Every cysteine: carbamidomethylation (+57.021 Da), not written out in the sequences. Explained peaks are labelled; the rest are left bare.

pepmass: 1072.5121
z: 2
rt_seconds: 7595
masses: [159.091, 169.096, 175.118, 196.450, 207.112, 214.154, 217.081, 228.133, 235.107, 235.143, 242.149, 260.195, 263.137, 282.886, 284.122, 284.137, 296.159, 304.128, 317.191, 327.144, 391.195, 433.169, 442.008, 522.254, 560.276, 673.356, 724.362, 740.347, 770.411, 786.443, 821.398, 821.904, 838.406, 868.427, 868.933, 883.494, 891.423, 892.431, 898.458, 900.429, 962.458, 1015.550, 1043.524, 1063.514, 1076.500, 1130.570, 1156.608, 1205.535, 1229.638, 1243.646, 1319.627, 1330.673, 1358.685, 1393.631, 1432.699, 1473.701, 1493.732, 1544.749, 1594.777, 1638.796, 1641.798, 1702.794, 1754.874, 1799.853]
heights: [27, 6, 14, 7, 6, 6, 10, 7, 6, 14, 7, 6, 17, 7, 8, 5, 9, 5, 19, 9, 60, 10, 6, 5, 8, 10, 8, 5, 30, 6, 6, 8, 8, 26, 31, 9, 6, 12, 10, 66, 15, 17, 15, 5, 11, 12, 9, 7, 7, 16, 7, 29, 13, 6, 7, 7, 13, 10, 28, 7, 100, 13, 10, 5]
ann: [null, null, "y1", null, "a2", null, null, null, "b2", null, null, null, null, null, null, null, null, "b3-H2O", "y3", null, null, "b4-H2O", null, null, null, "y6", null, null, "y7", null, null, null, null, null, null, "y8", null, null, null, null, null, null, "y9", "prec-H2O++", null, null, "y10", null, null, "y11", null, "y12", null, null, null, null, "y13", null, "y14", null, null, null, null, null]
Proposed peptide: SFSEVTYSSLCLPENIAAR - very likely
Modified residues: only the fixed ones | Chemical formula: C93H146N24O32S | Explained intensity: 25% | Organism: Sparus aurata | Observed mass: 2143.010 Da | Order not shown by the fragments: S1-F2, S3-V5, E14-I16
Probable second peptide in the scan: YVQLPADEVDTQLLQDAAR/2 at m/z 1073.04, with 263.137 -> b2, 391.195 -> b3, 560.276 -> y5, 786.443 -> y7, 1015.550 -> y9, 1130.570 -> y10, 1229.638 -> y11, 1358.685 -> y12, 1473.701 -> y13, 1544.749 -> y14, 1641.798 -> y15, 1754.874 -> y16

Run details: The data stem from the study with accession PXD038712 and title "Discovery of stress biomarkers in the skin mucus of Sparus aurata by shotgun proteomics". Sample from Sparus aurata. Conditions of this sample: material: skin mucus; treatment: hypoxia. The enzyme used for digestion was trypsin. Measurements were performed with Q Exactive as the instrument.